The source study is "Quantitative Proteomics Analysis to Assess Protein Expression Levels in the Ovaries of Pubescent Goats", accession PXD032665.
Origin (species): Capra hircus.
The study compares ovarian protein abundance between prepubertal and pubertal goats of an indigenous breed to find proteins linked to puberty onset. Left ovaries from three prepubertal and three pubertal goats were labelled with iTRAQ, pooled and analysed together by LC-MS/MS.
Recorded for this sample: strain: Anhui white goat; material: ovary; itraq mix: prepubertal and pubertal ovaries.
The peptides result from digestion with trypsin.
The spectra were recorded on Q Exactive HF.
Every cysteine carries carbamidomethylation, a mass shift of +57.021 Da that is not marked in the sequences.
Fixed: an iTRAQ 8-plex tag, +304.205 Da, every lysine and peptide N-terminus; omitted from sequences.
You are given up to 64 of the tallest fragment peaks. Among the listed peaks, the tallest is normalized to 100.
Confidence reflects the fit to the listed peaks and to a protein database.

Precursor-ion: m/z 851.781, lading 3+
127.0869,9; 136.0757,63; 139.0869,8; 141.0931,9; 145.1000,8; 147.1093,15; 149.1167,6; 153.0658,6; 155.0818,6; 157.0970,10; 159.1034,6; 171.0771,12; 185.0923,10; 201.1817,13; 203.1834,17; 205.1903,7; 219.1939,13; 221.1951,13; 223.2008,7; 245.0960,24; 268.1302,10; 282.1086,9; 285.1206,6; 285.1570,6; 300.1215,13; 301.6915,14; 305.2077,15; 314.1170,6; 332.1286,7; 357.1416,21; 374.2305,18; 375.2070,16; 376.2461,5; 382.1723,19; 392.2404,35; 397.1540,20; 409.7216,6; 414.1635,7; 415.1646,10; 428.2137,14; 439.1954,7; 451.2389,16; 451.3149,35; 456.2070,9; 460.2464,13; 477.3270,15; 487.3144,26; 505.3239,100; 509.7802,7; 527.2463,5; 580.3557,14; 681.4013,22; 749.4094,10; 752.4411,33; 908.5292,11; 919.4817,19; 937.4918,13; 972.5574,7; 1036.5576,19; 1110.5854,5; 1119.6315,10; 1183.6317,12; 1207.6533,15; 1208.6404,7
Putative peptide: SIPM(ox)STVFYPSDGVATEK
Assignment confidence: 0.99
Other possibilities: nothing close
Formula: C100[13C]14H181N25[15N]2O36S
Calculated monoisotopic mass: 2552.3294 Da
Matched intensity: 56%
From protein: Transketolase (TKT, A0A8C2SJN3)
Position in protein: 439-456
Neutral mass: 2552.321 Da
Order not fixed by the main ion series: P3-M4, S5-T6, S11-D12, G13-V14
Peak annotations:
ion	m/z
Imm-Y	136.0757
internal GV	157.0970
internal PS	185.0923
internal PM(ox)	245.0960
intact tag	305.2077
b1	392.2404
y1	451.3149
internal PSDGV	456.2070
a2	477.3270
b2-H2O	487.3144
b2	505.3239
internal PSDGVA	527.2463
y2	580.3557
y3	681.4013
b4	749.4094
y4	752.4411
y6	908.5292
b6-H2O	919.4817
b6	937.4918
b7-CH4SO	972.5574
b7	1036.5576
y8	1110.5854
b8-CH4SO	1119.6315
b8	1183.6317
y9	1207.6533